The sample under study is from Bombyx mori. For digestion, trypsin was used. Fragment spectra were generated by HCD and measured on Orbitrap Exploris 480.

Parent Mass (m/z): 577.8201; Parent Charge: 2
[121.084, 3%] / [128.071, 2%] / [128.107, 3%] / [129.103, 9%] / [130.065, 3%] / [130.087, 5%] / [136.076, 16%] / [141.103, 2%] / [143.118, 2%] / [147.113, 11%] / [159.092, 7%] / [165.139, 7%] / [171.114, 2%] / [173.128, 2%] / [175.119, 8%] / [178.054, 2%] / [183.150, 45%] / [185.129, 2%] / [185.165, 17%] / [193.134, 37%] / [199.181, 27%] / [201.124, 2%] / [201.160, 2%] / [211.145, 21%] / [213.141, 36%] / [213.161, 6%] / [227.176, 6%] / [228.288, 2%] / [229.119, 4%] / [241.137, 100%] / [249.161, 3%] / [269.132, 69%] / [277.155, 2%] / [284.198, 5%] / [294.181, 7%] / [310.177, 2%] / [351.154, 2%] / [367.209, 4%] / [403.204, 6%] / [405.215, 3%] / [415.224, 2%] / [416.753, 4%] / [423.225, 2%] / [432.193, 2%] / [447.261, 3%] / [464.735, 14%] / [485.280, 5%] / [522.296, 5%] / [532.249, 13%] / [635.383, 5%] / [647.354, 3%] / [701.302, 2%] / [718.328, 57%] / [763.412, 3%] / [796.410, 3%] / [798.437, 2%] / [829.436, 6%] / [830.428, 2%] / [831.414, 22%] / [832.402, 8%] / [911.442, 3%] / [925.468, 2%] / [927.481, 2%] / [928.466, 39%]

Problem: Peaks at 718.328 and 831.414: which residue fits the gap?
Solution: Gap of 113.086 observed, consistent with residue mass 113.084 for leucine or isoleucine (L/I).

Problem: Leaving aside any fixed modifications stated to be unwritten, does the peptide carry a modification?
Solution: No reportable modification.

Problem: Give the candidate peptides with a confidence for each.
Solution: {"LIPLWENNR": "near certain"}

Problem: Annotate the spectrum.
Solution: 159.092 = imm. W, 175.119 = y1, 199.181 = a2, 227.176 = b2, 351.154 = y5-NH3^2+, 403.204 = y3, 464.735 = y7^2+, 532.249 = y4, 701.302 = y5-NH3, 718.328 = y5, 831.414 = y6, 911.442 = y7-NH3, 928.466 = y7